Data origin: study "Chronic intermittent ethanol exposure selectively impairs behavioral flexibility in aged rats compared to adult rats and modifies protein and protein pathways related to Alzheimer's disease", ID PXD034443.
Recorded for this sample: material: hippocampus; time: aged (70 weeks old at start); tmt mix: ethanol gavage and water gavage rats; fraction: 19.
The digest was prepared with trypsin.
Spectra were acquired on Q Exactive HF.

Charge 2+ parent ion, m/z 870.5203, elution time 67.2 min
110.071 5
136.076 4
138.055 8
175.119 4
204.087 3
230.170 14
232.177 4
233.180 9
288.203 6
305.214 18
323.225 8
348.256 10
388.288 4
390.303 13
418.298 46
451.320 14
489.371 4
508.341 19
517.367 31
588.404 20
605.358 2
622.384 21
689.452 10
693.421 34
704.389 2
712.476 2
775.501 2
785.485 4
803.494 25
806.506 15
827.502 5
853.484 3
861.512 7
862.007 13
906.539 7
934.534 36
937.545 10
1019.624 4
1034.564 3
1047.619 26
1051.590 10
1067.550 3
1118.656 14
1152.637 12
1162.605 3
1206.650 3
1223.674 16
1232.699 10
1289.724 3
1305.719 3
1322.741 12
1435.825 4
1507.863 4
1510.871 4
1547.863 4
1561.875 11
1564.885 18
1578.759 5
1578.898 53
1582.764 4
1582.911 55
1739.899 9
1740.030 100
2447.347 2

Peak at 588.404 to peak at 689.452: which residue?
The match is threonine (T): gap 101.048, residue mass 101.048.

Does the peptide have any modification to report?
Yes, this peptide carries a TMTpro tag on the N-terminus and a TMTpro tag on K11.

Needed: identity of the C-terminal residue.
Lysine (K)

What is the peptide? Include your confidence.
(+304.21)-LVATNMIANGK(+304.21)
Confidence in the match: very strong, 99%

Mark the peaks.
mz,ion
305.21,cleaved tag
390.30,a1
418.30,b1
451.32,y1
489.37,a2
508.34,y2
517.37,b2
588.40,b3
605.36,y3-NH3
622.38,y3
689.45,b4
693.42,y4
775.50,a5
785.49,b5-H2O
803.49,b5
806.51,y5
861.51,precursor-H2O++
862.01,precursor-NH3++
906.54,a6
934.53,b6
937.55,y6
1019.62,a7
1034.56,y7-NH3
1047.62,b7
1051.59,y7
1118.66,b8
1152.64,y8
1206.65,y9-NH3
1223.67,y9
1232.70,b9
1289.72,b10
1305.72,y10-NH3
1322.74,y10
1740.03,precursor

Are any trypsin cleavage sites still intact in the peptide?
Count: 0.

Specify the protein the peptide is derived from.
WD repeat domain 11 (Wdr11, A0A8I6ACB1), residues 1052 to 1062; number of other genes with the same peptide: 1.